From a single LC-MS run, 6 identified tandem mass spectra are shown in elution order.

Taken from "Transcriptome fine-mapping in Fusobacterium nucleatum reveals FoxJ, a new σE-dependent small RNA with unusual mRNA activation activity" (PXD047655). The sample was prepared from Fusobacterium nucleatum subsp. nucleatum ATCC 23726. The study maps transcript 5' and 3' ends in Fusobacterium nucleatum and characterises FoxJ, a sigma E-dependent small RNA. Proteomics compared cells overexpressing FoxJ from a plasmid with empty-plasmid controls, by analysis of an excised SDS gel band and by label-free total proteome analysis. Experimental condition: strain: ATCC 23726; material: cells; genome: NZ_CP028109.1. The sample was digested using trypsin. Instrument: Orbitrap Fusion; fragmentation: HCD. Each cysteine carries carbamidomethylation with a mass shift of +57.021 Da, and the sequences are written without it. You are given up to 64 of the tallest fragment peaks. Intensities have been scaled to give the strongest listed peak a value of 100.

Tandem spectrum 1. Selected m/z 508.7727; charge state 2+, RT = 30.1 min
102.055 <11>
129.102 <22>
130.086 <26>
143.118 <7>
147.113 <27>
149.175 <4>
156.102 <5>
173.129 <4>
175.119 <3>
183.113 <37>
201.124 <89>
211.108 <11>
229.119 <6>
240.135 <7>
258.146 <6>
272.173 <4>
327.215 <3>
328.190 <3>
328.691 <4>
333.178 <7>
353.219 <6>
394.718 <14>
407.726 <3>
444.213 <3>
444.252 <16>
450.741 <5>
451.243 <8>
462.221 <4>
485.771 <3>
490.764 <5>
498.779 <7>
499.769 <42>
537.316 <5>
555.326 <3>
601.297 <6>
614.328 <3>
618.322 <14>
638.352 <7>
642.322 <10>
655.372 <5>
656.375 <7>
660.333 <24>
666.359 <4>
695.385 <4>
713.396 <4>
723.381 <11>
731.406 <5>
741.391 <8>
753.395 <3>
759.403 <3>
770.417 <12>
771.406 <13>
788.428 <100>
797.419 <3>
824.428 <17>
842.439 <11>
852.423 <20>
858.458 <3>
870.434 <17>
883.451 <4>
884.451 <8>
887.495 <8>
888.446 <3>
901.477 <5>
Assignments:
102.055 a1
129.102 y1-18
130.086 y1-17
147.113 y1
201.124 a2
211.108 b2-18
229.119 b2
258.146 a3
327.215 int GIR
333.178 y3
394.718 y7^2
444.213 y4-18
444.252 y8^2
462.221 y4
499.769 prec-18^2
537.316 b5-18
555.326 b5
601.297 y5-17
618.322 y5
666.359 b6-18
713.396 y6-18
723.381 b7-18
731.406 y6
741.391 b7
770.417 y7-18
771.406 y7-17
788.428 y7
842.439 a8
852.423 b8-18
870.434 b8
887.495 y8
Sequence: EVGIREGEK
P(correct): 99%
Also possible: none found

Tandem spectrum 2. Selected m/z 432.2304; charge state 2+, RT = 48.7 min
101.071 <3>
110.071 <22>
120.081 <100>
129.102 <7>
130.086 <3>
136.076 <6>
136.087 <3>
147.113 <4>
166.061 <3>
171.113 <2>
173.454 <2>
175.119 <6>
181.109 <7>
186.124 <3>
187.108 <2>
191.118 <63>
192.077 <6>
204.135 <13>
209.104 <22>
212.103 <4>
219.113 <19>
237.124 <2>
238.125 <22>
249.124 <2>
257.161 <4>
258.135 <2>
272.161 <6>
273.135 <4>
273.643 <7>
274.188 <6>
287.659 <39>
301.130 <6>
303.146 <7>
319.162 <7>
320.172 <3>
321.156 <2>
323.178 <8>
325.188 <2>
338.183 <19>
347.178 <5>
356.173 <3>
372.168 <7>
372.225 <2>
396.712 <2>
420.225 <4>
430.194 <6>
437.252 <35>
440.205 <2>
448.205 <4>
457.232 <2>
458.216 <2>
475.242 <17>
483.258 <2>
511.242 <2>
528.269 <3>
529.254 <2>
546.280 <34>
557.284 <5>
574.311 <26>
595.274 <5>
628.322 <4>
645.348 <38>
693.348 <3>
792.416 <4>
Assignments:
110.071 immonium H
120.081 immonium F
136.076 immonium Y
181.109 int AH-28
191.118 a2
209.104 int AH
219.113 b2
257.161 y2-17
273.135 int HY-28
274.188 y2
287.659 y4^2
301.130 int HY
320.172 int YR
323.178 y5^2
356.173 int FAH
372.168 int AHY
396.712 y6^2
420.225 y3-17
437.252 y3
457.232 int HYR
528.269 int AHYR
557.284 y4-17
574.311 y4
628.322 y5-17
645.348 y5
792.416 y6
Sequence: AFAHYRV
P(correct): 99%
Also possible: none found

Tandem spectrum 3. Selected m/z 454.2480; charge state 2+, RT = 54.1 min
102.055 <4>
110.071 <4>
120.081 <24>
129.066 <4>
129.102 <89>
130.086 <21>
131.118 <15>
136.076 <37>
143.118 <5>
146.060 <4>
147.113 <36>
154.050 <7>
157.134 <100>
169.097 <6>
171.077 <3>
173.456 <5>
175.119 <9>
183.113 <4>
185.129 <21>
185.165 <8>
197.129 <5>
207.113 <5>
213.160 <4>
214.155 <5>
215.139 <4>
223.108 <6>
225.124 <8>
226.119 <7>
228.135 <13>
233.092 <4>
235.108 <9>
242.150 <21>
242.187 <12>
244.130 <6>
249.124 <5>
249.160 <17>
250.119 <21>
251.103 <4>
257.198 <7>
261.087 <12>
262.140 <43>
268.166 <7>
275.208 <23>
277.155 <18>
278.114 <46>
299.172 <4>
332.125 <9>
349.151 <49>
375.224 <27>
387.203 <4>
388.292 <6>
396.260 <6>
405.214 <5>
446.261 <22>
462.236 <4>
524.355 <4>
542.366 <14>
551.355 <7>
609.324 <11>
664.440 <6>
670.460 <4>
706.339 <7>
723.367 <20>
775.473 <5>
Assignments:
129.102 y1-18
130.086 y1-17
136.076 immonium Y
147.113 y1
157.134 a2
185.129 b2
244.130 y2-18
262.140 y2
299.172 b3
349.151 int NYA
375.224 y3
446.261 y4
462.236 b4
609.324 y5
706.339 y6-17
723.367 y6
Sequence: ALNYAIDK
P(correct): 99%
Also possible: none found

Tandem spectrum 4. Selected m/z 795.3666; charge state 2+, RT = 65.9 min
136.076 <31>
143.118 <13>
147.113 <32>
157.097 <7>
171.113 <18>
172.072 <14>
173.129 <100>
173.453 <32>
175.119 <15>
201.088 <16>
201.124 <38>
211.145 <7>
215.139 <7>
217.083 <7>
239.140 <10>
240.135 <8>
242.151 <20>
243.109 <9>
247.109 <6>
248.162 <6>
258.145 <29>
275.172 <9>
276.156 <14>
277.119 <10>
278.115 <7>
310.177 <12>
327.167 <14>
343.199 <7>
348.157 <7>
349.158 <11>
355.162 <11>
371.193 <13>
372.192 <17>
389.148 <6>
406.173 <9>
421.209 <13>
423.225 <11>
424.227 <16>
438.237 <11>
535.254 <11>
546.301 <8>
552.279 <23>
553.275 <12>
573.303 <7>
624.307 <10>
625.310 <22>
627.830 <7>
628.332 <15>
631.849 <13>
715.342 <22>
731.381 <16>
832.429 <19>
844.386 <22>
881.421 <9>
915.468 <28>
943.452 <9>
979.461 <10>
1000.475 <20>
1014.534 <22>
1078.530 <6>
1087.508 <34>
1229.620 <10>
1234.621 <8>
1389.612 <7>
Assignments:
136.076 immonium Y
143.118 int IG-28
147.113 y1
157.097 int GV
171.113 int IG
172.072 int GN
173.129 a2
201.124 b2
240.135 b3-18
243.109 int NQ
258.145 b3
278.115 int YN
310.177 y2
355.162 b4-17
372.192 b4
406.173 int YNQ
421.209 y3-17
438.237 y3
535.254 y4-17
552.279 y4
715.342 y5
844.386 y6
943.452 y7
1000.475 y8
1087.508 y9
1389.612 y12
Sequence: SIGNMSGVEYNQYK
P(correct): 99%
Also possible: none found

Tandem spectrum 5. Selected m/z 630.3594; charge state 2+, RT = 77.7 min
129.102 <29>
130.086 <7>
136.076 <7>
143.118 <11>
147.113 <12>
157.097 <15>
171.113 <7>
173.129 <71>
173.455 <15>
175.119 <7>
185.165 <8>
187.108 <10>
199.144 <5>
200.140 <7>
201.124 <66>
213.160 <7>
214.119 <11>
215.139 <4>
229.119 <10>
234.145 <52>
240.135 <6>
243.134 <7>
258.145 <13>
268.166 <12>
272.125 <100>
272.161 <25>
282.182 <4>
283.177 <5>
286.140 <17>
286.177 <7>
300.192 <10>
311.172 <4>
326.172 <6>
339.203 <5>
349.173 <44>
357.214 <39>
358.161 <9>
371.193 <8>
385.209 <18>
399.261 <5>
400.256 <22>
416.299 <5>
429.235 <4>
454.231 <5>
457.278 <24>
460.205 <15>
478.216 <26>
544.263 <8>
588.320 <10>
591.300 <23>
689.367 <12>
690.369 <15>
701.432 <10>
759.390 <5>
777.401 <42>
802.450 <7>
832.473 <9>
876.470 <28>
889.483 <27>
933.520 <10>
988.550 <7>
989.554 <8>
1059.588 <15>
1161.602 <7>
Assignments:
129.102 y1-18
130.086 y1-17
147.113 y1
173.129 a2
201.124 b2
240.135 int AVS-18
258.145 int AVS
272.161 b3
282.182 int VSL-18
286.177 y3-17
300.192 int VSL
311.172 int GPGV
357.214 int VAVS
400.256 y4
457.278 y5
588.320 y6
689.367 y7
802.450 y8
889.483 y9
988.550 y10
989.554 y10 isotope
1059.588 y11
Sequence: TVAVSLTMGPGVK
P(correct): 90%
Also possible: none found

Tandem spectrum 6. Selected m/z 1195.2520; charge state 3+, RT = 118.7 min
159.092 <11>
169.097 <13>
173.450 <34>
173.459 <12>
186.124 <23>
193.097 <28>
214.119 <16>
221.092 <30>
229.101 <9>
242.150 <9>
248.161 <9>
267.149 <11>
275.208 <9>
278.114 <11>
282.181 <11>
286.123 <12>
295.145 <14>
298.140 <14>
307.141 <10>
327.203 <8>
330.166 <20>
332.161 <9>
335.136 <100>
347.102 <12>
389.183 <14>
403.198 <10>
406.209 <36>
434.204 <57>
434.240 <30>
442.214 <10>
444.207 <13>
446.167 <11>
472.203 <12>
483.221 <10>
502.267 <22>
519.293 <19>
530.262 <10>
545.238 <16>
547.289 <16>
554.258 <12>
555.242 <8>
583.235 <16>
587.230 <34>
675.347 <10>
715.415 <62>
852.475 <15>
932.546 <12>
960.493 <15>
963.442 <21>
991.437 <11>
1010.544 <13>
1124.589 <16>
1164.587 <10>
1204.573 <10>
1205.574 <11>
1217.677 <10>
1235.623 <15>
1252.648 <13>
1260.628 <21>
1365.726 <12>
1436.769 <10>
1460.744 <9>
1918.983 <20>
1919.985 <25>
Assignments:
159.092 immonium W
169.097 int PA
186.124 int NV-28
193.097 a2
214.119 int NV
221.092 b2
229.101 int PM
242.150 int LQ
248.161 y2
278.114 int YN
282.181 int LPA
286.123 int PMG
298.140 int PAE
307.141 a3
327.203 int NVL
335.136 b3
406.209 a4
434.204 b4
434.240 y3
446.167 int GWDS
472.203 int PMGW
483.221 int PAENA
519.293 a5
530.262 b5-17
547.289 b5
554.258 int PAENAA
587.230 int PMGWD
675.347 b6
715.415 y6
852.475 y7
1010.544 y9
1124.589 y10
1235.623 y11-17
1252.648 y11
1365.726 y12
1436.769 y13
1918.983 y18
1919.985 y18 isotope
Sequence: GYNVLQPMGWDSFGLPAENAAIQNGTHPAIWTK
P(correct): 90%
Also possible: none found